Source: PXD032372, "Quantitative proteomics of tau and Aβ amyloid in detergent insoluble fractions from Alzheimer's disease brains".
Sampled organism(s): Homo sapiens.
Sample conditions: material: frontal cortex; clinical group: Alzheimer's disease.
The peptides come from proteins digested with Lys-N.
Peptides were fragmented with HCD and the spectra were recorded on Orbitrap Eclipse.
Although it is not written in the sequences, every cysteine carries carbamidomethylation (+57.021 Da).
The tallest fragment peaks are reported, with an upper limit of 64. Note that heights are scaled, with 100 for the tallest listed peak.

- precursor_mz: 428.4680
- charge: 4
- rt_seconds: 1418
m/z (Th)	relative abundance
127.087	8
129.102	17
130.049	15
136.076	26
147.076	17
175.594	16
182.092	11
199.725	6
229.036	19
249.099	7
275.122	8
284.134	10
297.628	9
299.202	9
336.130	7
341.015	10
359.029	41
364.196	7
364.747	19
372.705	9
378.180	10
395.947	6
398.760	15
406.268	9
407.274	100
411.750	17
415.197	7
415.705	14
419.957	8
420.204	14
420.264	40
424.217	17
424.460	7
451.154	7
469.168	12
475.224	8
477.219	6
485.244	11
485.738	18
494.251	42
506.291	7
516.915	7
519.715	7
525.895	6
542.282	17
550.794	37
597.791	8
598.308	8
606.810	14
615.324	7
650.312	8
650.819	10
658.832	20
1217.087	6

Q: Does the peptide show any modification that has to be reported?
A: The answer is no.

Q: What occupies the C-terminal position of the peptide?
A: N, asparagine.

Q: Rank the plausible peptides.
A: KEHSELQDRLERGN [confident, 99%]

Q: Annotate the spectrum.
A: y8++ (494.251) | y9++ (550.794) | y11++ (658.832) | y8-NH3++ (485.738) | y9-NH3++ (542.282) | parent-NH3++++ (424.217) | y10-NH3++ (606.810) | y12+++ (485.244) | y11-NH3++ 13C (650.819) | b3-NH3 (378.180) | b5-NH3++ (297.628) | y6++ (372.705) | y11-NH3++ (650.312) | y4 (475.224) | y6-NH3++ (364.196)